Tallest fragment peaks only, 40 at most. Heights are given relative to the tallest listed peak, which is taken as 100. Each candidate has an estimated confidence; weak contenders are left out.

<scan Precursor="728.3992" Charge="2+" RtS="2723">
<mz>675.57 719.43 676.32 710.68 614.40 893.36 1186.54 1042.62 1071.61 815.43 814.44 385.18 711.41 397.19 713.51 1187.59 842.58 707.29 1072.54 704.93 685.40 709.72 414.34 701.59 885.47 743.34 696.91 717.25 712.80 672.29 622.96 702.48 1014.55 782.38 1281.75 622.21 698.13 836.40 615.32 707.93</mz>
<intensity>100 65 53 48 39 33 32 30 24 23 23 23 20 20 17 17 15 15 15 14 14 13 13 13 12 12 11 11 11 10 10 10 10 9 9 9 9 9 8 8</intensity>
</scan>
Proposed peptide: LRDWAAESLPAAR
Confidence: almost certain, 99%
Formula: C64H102N20O19 | Share of listed intensity explained: 45% | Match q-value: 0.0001 | Neutral mass: 1454.784 Da | Order not fixed by the main ion series: L1-R2, S8-L9, P10-A12
Marked peaks:
precursor-H2O++ 719.43
y6 614.40
y11 1186.54
b9 1042.62
y10 1071.61
y8 814.44
b3 385.18
y4-NH3 397.19
b6 713.51
y11 isotope 1187.59
b7 842.58
y10 isotope 1072.54
y4 414.34
y9 885.47
y7 743.34
b12 1281.75
y6 isotope 615.32

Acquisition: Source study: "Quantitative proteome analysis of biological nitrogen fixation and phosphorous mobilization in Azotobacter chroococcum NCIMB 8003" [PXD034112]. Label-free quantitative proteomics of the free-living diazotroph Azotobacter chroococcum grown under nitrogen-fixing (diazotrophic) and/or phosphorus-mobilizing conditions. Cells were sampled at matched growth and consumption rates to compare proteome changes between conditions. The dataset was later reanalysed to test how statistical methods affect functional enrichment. Proteins were digested with trypsin. Recorded with CID fragmentation (instrument: Orbitrap Fusion). Fragment masses are of low resolution, good to about 0.5 m/z.